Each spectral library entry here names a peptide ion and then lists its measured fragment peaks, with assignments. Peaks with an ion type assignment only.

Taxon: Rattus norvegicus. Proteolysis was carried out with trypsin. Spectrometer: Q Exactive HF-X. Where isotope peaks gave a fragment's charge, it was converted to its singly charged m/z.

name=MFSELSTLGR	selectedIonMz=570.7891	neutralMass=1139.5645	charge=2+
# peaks
102.055,0.055 imm(E)
104.053,0.357 imm(M)
112.087,0.039 imm(R-NH3)
120.081,0.539 imm(F)
158.094,0.046 y1-NH3
173.129,0.059 internal LS-CO
175.119,0.155 y1
187.144,0.034 internal TL-CO
189.087,0.043 internal ST
197.129,0.029 internal TL-H2O
199.071,0.033 internal SE-H2O
201.124,0.042 internal LS
207.111,0.055 internal FS-CO
215.140,0.049 internal TL
217.083,0.104 internal SE
232.141,0.051 y2
235.109,0.048 internal FS
243.134,0.032 internal EL
251.121,0.908 a2
279.116,0.178 b2
328.196,0.030 y3-NH3
330.164,0.049 internal SEL
348.135,0.046 b3-H2O
366.148,0.060 b3
446.273,0.085 y4
533.305,0.400 y5
646.387,0.369 y6
775.424,0.193 y7
862.463,1.000 y8
1009.529,0.242 y9
Confidence: 0.99

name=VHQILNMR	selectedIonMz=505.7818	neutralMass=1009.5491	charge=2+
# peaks
101.071,0.053 imm(Q)
104.053,0.046 imm(M)
110.072,1.000 imm(H)
112.088,0.041 imm(R-NH3)
175.119,0.308 y1
209.139,0.071 a2
237.135,0.233 b2
365.195,0.052 b3
533.287,0.072 y4
646.373,0.159 y5
774.431,0.382 y6
911.484,0.095 y7
Confidence: 0.99

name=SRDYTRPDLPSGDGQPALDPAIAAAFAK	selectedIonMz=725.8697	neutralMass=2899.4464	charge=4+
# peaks
101.071,0.058 imm(Q)
120.081,0.131 imm(F)
129.102,0.081 y1-H2O
130.085,0.044 y1-NH3
136.076,0.196 imm(Y)
141.102,0.196 internal PA-CO
147.113,0.101 y1
169.097,0.342 internal PA
186.087,0.039 internal GQ
201.124,0.049 y2-NH3
218.149,0.050 y2
282.181,0.130 internal PAL
284.123,0.064 internal DPA
353.220,0.056 internal PAIA
357.141,0.052 internal PSGD
359.167,0.067 b3
361.188,0.039 internal AAAF
365.221,0.056 y3
397.209,0.313 internal PALD
424.256,0.040 internal PAIAA
436.255,0.064 y4
495.293,0.063 internal PAIAAA
507.294,0.100 y5
552.775,0.153 b9^2
578.332,0.167 y6
628.362,0.035 y13^2
673.328,0.060 b12^2
691.419,0.088 y7
730.846,0.268 b13^2
759.359,0.111 b14^2
762.452,0.065 y8
779.382,0.040 b6
859.504,0.640 y9
974.513,0.237 y10
991.454,0.269 b8
1255.686,0.039 y13
1288.626,0.116 b11
1617.762,0.375 a15
1627.735,0.076 b15-H2O
1645.755,1.000 b15
2041.956,0.149 b19
Confidence: 0.99

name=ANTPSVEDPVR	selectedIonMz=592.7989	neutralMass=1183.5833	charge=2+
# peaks
112.088,0.023 imm(R-NH3)
157.096,0.060 internal PS-CO
158.092,0.057 a2
167.082,0.042 internal PS-H2O
169.061,0.132 b2-NH3
169.134,0.019 internal PV-CO
171.114,0.039 internal TP-CO
175.119,0.178 y1
181.096,0.044 internal TP-H2O
185.092,0.118 internal PS
186.088,0.465 b2
197.130,0.020 internal PV
199.109,0.043 internal TP
216.099,0.056 internal NT
259.143,0.026 a3
266.152,0.031 internal PSV-H2O
270.110,0.038 b3-NH3
284.162,0.029 internal PSV
287.136,0.119 b3
353.231,0.020 y3-H2O
354.219,0.051 y3-NH3
371.240,0.875 y3
413.205,0.022 internal PSVE
469.244,0.031 y4-NH3
486.269,0.134 y4
491.253,0.048 y9-H2O^2
500.266,0.019 y9^2
528.233,0.074 internal PSVED
615.307,0.245 y5
714.382,0.200 y6
783.393,0.027 y7-H2O
801.412,0.382 y7
880.450,0.039 y8-H2O
898.463,1.000 y8
999.515,0.070 y9
Confidence: 0.99

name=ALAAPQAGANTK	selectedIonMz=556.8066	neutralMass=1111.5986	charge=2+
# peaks
101.070,0.047 imm(Q)
101.108,0.061 imm(K)
129.102,0.717 y1-H2O
130.085,0.047 y1-NH3
147.113,0.136 y1
157.134,0.568 a2
185.129,0.857 b2
226.119,0.191 internal PQ
230.148,0.037 y2-H2O
240.136,0.117 internal AAP
248.160,0.104 y2
256.165,0.828 b3
297.158,0.083 internal APQ
362.204,0.074 y3
490.264,0.183 y5
561.300,0.332 y6
672.334,0.081 y7-NH3
689.365,0.083 y7
769.384,0.069 y8-NH3
786.411,1.000 y8
928.483,0.106 y10
Confidence: 0.99